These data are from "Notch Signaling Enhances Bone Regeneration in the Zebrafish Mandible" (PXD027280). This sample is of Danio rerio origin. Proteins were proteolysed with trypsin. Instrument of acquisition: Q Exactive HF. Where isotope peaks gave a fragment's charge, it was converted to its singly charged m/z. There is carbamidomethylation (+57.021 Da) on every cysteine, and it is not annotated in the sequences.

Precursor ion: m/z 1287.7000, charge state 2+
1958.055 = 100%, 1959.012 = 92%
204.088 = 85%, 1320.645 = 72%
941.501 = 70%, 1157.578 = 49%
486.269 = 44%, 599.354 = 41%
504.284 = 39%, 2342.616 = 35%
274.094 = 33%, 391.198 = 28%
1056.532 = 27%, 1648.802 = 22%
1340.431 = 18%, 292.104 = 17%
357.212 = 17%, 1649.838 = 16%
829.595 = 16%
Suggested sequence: TAAFLLPVLSQIYTDGPGEALQAAK
P(correct): 90%
Modifications: none | Formula: C118H188N28O36 | Precursor mass error: +4.4 ppm | Explained intensity: 60% | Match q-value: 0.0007 | Source protein: RNA helicase (ddx3xb, A0A8M2BG36) | Taxon: Danio rerio
Annotated peaks: 941.501 y10+; 1056.532 y11+ +D; 1157.578 y12+ +T; 1320.645 y13+ +Y; 1648.802 y16+ +SQI; 1958.055 y19+ +PVL; 391.198 b4+; 504.284 b5+ +L; 486.269 b5-H2O+; 599.354 b6-H2O+